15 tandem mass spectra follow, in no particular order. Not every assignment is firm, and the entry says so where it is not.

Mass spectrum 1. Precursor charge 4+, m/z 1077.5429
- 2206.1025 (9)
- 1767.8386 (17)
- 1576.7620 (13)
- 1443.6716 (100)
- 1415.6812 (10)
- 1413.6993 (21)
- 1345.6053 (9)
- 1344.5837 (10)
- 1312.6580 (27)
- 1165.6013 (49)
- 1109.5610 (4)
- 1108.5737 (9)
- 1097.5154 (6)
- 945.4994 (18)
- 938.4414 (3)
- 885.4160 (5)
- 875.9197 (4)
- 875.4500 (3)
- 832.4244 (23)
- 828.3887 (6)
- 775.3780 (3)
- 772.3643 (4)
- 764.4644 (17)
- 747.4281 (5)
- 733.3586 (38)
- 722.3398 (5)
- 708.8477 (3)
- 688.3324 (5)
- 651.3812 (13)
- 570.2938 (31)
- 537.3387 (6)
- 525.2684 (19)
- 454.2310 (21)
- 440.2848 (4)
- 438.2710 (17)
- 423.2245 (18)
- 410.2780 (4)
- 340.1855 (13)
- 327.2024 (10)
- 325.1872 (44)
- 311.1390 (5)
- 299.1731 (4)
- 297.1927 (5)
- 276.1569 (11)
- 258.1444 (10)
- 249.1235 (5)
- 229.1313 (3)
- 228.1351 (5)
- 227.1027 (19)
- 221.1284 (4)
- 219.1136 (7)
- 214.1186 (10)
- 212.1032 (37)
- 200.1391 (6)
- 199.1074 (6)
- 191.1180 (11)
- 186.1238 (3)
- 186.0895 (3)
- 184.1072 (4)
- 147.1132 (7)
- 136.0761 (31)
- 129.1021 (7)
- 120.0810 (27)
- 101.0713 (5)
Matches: {"AFQGTMLAHTDGNVPNLIVNIPELNAYTFGYLVYFFEK": 0.90}
Calculated monoisotopic mass: 4306.1449 Da
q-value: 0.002
Precursor neutral mass: 4306.142 Da
Identified fragments:
* 147.1132 = y1
* 276.1569 = y2
* 423.2245 = y3
* 570.2938 = y4
* 733.3586 = y5
* 832.4244 = y6
* 945.4994 = y7
* 1108.5737 = y8
* 1165.6013 = y9
* 1312.6580 = y10
* 1413.6993 = y11
* 1576.7620 = y12
* 219.1136 = b2
* 1443.6716 = b14
* 722.3398 = b14++
* 1767.8386 = b17
* 129.1021 = y1-H2O
* 258.1444 = y2-H2O
* 875.9197 = b17-NH3++
* 191.1180 = a2
* 1415.6812 = a14
* 184.1072 = int. PN-CO
* 186.0895 = int. QG
* 186.1238 = int. NV-CO
* 199.1074 = int. PE-CO
* 200.1391 = int. NL-CO
* 212.1032 = int. PN
* 214.1186 = int. NV
* 221.1284 = int. TF-CO
* 227.1027 = int. PE
* 228.1351 = int. NL
* 249.1235 = int. TF
* 299.1731 = int. LNA
* 311.1390 = int. YF
* 325.1872 = int. PNL
* 327.2024 = int. IVN
* 340.1855 = int. IPE
* 438.2710 = int. PNLI
* 440.2848 = int. NLIV
* 454.2310 = int. NIPE
* 525.2684 = int. PELNA
* 537.3387 = int. PNLIV
* 651.3812 = int. PNLIVN
* 688.3324 = int. PELNAY
* 101.0713 = immonium Q
* 120.0810 = immonium F
* 136.0761 = immonium Y

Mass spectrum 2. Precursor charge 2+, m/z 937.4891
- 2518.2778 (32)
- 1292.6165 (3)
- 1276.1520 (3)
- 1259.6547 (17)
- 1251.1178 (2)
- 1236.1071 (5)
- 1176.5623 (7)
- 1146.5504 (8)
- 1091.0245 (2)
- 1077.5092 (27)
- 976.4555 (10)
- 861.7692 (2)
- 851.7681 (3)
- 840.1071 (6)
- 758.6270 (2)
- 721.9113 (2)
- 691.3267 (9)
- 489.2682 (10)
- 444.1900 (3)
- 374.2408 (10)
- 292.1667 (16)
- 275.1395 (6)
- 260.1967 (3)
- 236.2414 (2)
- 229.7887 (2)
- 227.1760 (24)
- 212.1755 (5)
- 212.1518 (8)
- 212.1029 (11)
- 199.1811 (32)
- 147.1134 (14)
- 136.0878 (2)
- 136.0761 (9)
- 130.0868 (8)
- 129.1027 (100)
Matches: not identified
Precursor neutral mass: 1872.964 Da

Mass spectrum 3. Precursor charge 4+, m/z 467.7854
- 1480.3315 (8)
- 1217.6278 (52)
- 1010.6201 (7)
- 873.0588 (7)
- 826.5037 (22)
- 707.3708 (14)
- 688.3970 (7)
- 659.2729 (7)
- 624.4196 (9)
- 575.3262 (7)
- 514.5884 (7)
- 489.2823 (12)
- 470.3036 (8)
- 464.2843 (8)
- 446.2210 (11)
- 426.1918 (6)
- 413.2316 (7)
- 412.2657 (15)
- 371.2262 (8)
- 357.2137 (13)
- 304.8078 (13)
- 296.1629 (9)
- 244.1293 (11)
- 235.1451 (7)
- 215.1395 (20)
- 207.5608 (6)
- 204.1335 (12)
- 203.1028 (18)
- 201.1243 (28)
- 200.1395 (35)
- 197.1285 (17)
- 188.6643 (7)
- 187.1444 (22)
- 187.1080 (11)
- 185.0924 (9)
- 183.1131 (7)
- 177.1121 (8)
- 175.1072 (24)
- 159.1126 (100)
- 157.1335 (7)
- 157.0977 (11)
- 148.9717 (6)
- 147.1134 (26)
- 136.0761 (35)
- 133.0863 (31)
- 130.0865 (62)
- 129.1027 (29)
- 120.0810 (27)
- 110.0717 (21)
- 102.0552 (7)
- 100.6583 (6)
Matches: no peptide assigned
Precursor neutral mass: 1867.112 Da

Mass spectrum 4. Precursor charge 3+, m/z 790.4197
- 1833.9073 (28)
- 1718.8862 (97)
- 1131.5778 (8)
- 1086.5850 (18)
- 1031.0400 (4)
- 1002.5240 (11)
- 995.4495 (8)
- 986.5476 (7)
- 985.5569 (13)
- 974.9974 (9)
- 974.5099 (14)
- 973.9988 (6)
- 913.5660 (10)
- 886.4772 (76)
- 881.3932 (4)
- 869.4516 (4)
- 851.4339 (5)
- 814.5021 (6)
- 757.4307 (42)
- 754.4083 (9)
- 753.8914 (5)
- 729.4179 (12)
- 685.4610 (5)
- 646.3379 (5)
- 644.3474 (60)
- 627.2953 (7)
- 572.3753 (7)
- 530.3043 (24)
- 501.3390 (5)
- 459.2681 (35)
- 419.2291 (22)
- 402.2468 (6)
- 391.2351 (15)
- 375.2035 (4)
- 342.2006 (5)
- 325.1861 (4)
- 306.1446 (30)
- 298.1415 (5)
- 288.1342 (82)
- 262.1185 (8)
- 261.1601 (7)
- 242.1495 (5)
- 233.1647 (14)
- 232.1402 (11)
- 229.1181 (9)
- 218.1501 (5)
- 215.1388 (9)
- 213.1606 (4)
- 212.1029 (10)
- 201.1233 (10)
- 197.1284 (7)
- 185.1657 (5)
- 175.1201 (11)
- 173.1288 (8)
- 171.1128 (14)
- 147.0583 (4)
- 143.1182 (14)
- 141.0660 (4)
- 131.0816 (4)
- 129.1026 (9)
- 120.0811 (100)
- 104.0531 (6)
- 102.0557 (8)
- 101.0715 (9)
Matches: {"AVEDKLEDANEEIVELAVALAK": 0.90}
Calculated monoisotopic mass: 2368.2373 Da
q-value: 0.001
Precursor neutral mass: 2368.237 Da
Identified fragments:
* 218.1501 = y2
* 501.3390 = y5
* 572.3753 = y6
* 685.4610 = y7
* 814.5021 = y8
* 913.5660 = y9
* 171.1128 = b2
* 129.1026 = y1-H2O
* 201.1233 = y2-NH3
* 143.1182 = a2
* 102.0557 = immonium E

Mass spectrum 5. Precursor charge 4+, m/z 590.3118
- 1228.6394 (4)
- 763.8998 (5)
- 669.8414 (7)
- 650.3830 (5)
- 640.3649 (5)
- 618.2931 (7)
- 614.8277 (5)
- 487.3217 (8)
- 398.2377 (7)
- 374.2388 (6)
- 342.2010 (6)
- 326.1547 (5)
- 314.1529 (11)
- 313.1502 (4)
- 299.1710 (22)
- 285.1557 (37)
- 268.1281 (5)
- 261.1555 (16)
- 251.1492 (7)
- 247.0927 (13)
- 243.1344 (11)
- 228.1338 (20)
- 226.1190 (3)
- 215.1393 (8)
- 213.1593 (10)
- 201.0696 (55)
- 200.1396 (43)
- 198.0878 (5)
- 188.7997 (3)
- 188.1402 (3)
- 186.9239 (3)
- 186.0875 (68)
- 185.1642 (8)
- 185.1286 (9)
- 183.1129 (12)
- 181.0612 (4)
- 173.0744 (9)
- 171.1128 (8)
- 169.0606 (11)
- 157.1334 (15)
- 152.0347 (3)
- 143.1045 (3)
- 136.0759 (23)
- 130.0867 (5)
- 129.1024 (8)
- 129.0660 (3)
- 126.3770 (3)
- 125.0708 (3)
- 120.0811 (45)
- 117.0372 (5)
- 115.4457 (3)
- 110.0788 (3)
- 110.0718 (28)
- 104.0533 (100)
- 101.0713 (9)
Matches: {"AIFLTHGHDENIGGVFYLLNK": 0.90}
Calculated monoisotopic mass: 2357.2168 Da
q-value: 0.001
Precursor neutral mass: 2357.218 Da
Identified fragments:
* 261.1555 = y2
* 374.2388 = y3
* 487.3217 = y4
* 650.3830 = y5
* 185.1286 = b2
* 342.2010 = b6++
* 618.2931 = b11++
* 129.1024 = y1-H2O
* 130.0867 = y1-NH3
* 157.1334 = a2
* 228.1338 = int. IGG
* 285.1557 = int. NIG
* 110.0718 = immonium H
* 120.0811 = immonium F
* 136.0759 = immonium Y

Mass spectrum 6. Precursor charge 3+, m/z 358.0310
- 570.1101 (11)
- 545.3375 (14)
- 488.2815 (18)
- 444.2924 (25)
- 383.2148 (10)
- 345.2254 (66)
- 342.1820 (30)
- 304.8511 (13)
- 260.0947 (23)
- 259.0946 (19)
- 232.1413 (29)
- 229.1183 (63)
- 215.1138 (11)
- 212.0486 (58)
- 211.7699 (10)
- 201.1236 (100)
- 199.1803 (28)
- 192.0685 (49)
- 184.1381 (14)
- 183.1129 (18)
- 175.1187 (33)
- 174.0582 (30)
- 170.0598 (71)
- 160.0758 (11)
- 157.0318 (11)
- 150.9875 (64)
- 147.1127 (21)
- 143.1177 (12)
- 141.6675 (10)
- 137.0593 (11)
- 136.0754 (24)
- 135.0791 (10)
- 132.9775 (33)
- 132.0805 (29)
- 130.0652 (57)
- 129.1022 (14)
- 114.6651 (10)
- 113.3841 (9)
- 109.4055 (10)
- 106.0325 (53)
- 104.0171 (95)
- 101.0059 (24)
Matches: unidentified
Precursor neutral mass: 1071.071 Da

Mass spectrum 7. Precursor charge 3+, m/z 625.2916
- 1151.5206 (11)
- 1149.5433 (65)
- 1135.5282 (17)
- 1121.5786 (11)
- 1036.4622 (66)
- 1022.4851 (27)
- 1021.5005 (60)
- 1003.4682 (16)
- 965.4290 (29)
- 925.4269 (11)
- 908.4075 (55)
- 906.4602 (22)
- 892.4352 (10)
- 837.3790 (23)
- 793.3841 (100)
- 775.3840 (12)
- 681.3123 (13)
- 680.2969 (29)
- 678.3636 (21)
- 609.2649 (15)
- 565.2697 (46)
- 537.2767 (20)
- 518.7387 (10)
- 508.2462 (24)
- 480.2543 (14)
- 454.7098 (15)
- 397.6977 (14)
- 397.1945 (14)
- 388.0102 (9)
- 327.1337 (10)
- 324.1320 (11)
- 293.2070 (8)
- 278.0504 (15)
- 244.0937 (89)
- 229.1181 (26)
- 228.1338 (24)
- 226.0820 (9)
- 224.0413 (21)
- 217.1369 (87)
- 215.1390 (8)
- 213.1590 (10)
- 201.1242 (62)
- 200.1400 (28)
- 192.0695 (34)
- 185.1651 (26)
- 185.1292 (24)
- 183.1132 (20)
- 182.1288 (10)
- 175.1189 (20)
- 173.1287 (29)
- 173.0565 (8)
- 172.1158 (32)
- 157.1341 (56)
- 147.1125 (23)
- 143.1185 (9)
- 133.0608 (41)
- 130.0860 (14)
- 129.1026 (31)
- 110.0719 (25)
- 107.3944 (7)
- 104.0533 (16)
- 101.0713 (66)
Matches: unidentified
Precursor neutral mass: 1872.853 Da

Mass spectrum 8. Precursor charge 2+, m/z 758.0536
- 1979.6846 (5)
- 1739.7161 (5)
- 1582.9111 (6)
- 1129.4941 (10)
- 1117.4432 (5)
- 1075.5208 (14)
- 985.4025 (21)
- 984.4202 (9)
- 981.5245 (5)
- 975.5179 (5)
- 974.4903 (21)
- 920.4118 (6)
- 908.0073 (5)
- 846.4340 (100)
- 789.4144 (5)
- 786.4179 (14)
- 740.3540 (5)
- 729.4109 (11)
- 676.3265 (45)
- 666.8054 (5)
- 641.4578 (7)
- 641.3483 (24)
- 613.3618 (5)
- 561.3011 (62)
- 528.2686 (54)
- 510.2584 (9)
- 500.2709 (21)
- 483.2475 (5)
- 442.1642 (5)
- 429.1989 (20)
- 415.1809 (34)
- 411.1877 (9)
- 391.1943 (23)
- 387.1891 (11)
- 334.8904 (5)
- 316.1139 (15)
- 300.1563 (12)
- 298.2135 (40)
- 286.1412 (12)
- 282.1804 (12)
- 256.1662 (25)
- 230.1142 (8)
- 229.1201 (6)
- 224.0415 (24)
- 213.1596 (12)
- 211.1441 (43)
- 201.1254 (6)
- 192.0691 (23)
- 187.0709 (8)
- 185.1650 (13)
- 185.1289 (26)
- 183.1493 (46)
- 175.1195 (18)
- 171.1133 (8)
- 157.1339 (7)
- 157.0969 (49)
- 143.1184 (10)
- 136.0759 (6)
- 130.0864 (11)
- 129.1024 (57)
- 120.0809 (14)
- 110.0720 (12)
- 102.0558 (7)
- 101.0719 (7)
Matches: unidentified
Precursor neutral mass: 1514.093 Da

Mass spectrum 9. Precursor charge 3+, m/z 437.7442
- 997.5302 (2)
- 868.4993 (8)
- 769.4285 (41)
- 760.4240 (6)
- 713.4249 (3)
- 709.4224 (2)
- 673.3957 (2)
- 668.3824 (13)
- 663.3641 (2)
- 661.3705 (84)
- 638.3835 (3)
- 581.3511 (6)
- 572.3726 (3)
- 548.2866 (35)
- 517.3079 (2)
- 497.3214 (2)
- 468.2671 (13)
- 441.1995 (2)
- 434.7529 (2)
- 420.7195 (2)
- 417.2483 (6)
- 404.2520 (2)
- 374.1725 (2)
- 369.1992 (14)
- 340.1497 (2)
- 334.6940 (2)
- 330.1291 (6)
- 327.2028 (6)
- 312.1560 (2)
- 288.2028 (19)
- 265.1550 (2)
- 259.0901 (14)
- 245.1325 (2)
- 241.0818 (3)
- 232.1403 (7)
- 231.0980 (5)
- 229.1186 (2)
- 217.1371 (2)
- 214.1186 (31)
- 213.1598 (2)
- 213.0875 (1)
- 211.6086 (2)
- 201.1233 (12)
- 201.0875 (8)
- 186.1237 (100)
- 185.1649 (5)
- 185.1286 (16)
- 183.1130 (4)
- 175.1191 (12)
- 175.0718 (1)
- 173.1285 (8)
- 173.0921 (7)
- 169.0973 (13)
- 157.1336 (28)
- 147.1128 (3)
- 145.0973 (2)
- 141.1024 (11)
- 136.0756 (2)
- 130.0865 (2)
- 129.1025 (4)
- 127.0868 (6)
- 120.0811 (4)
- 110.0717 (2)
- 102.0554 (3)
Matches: no confident match
Precursor neutral mass: 1310.211 Da

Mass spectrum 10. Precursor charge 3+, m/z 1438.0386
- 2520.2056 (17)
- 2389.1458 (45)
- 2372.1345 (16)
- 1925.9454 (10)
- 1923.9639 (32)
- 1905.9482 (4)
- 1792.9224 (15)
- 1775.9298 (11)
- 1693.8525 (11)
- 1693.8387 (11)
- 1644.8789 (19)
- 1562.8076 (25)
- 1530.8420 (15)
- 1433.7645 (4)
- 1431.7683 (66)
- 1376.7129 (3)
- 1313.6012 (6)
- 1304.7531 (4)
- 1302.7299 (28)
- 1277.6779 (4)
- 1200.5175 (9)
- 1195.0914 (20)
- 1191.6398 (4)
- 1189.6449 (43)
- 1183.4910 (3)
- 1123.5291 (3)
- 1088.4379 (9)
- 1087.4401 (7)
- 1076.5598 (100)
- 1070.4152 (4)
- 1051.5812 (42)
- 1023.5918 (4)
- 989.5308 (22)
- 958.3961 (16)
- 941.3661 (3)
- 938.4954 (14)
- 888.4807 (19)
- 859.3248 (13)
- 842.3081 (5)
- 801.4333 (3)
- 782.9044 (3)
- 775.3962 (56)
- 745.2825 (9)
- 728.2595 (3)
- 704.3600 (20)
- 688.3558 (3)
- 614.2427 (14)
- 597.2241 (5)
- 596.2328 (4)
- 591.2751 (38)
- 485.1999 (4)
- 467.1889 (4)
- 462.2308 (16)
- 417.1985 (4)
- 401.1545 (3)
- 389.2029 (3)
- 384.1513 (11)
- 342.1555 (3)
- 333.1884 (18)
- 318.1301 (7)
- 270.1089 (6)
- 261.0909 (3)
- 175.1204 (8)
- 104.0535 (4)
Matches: {"TTDVTGIIHLPEGVEMVMPGDNTEMNVELISTIAIEEGTR": 0.99}
Calculated monoisotopic mass: 4311.0960 Da
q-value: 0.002
Precursor neutral mass: 4311.094 Da
Identified fragments:
* 175.1204 = y1
* 333.1884 = y3
* 462.2308 = y4
* 591.2751 = y5
* 704.3600 = y6
* 775.3962 = y7
* 888.4807 = y8
* 989.5308 = y9
* 1076.5598 = y10
* 1189.6449 = y11
* 1302.7299 = y12
* 1431.7683 = y13
* 1530.8420 = y14
* 1644.8789 = y15
* 1775.9298 = y16
* 2389.1458 = y22
* 1195.0914 = y22++
* 2520.2056 = y23
* 318.1301 = b3
* 417.1985 = b4
* 688.3558 = b7
* 801.4333 = b8
* 938.4954 = b9
* 1051.5812 = b10
* 1277.6779 = b12
* 1433.7645 = b14
* 1562.8076 = b15
* 1693.8525 = b16
* 1792.9224 = b17
* 1923.9639 = b18
* 1925.9454 = b36++
* 2372.1345 = y22-NH3
* 1905.9482 = b18-H2O
* 389.2029 = a4
* 1023.5918 = a10
* 261.0909 = int. EM
* 270.1089 = int. PGD
* 384.1513 = int. PGDN
* 485.1999 = int. PGDNT
* 614.2427 = int. PGDNTE
* 104.0535 = immonium M

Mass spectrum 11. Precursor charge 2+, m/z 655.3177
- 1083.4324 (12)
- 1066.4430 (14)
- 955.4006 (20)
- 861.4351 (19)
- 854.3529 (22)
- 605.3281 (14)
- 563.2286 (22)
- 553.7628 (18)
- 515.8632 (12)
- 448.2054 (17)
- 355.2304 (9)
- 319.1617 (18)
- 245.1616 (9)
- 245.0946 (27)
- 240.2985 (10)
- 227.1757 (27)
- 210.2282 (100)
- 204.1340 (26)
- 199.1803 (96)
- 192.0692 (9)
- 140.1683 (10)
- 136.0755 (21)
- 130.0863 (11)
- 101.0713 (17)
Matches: none found
Precursor neutral mass: 1308.621 Da

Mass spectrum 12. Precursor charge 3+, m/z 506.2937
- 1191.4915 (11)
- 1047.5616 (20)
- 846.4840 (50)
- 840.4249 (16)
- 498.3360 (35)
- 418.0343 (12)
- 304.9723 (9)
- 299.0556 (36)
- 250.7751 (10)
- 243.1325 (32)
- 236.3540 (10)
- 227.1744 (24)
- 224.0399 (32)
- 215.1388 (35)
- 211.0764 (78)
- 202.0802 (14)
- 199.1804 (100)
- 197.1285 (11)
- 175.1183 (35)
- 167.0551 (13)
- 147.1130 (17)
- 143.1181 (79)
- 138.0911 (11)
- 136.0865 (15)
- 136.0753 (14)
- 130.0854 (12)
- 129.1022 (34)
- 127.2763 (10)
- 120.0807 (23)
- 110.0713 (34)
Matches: unassigned
Precursor neutral mass: 1515.859 Da

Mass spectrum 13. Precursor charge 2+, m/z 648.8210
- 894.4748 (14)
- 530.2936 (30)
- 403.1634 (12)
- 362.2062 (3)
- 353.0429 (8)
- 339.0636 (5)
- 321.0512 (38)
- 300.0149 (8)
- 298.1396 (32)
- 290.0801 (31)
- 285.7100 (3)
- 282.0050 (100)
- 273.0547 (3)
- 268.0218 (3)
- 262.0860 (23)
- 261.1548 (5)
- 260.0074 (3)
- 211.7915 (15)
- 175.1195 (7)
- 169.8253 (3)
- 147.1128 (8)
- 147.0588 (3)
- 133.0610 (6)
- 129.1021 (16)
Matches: {"DC[+71.0371]IVQHPATNK": 0.90}
Precursor neutral mass: 1295.627 Da
Identified fragments:
* 147.1128 = y1
* 261.1548 = y2
* 362.2062 = y3
* 530.2936 = y5
* 894.4748 = y8
* 290.0801 = b2
* 403.1634 = b3
* 129.1021 = y1-H2O
* 262.0860 = a2

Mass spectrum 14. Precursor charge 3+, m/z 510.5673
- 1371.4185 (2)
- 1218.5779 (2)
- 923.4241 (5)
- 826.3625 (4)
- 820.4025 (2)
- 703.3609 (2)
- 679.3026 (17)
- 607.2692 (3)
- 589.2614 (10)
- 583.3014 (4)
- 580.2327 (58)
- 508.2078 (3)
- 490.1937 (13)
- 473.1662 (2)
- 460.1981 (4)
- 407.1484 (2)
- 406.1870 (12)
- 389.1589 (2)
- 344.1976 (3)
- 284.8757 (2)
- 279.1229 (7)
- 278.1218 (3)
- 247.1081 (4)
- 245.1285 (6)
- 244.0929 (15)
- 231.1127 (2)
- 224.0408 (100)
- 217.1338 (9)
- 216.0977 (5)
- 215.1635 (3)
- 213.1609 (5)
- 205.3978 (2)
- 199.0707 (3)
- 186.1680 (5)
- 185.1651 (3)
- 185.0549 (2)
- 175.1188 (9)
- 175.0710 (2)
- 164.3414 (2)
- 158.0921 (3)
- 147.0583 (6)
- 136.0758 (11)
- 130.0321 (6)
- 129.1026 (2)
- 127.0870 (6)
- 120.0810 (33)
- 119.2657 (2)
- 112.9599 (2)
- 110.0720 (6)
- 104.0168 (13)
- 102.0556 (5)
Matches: {"NEYTVPFVC[+71.0371]GC[+71.0371]R": 0.90}
Precursor neutral mass: 1528.680 Da
Identified fragments:
* 175.1188 = y1
* 406.1870 = y3
* 580.2327 = y4
* 679.3026 = y5
* 826.3625 = y6
* 923.4241 = y7
* 244.0929 = b2
* 508.2078 = b4
* 607.2692 = b5
* 158.0921 = y1-NH3
* 389.1589 = y3-NH3
* 490.1937 = b4-H2O
* 589.2614 = b5-H2O
* 216.0977 = a2
* 217.1338 = int. PF-CO
* 245.1285 = int. PF
* 344.1976 = int. VPF
* 102.0556 = immonium E
* 120.0810 = immonium F
* 136.0758 = immonium Y

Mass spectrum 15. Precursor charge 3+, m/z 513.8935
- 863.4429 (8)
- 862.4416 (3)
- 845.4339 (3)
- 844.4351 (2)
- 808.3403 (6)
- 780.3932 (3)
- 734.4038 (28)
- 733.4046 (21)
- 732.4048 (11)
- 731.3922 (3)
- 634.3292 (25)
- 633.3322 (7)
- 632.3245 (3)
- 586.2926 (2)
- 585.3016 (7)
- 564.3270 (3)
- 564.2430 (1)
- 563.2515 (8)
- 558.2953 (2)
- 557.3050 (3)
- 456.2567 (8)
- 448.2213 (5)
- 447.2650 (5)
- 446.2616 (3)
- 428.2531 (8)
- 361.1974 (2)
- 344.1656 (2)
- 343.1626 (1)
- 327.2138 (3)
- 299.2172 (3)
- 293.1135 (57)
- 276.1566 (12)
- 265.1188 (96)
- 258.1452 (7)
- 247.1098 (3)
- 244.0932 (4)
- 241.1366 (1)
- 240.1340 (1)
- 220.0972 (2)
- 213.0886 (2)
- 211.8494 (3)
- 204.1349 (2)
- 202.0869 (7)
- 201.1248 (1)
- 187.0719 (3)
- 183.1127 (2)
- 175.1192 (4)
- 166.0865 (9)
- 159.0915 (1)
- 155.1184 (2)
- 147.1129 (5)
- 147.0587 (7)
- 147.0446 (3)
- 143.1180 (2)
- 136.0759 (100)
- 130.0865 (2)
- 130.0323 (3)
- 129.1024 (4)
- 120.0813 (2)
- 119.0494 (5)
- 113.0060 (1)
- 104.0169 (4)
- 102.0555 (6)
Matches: {"RGLEEM[+15.9949]C[+71.0371]ADSWR": 0.90}
Precursor neutral mass: 1538.659 Da
Identified fragments:
* 175.1192 = y1
* 361.1974 = y2
* 563.2515 = y4
* 808.3403 = y6
* 327.2138 = b3
* 456.2567 = b4
* 585.3016 = b5
* 299.2172 = a3
* 557.3050 = a5
* 102.0555 = immonium E
* 159.0915 = immonium W

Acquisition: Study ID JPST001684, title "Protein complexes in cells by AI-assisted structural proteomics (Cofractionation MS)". The analysed material came from Bacillus subtilis subsp. subtilis str. 168. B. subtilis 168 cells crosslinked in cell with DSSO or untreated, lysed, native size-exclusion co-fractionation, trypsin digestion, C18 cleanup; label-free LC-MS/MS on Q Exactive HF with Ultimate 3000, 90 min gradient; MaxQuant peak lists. Peptides were produced with trypsin as the protease.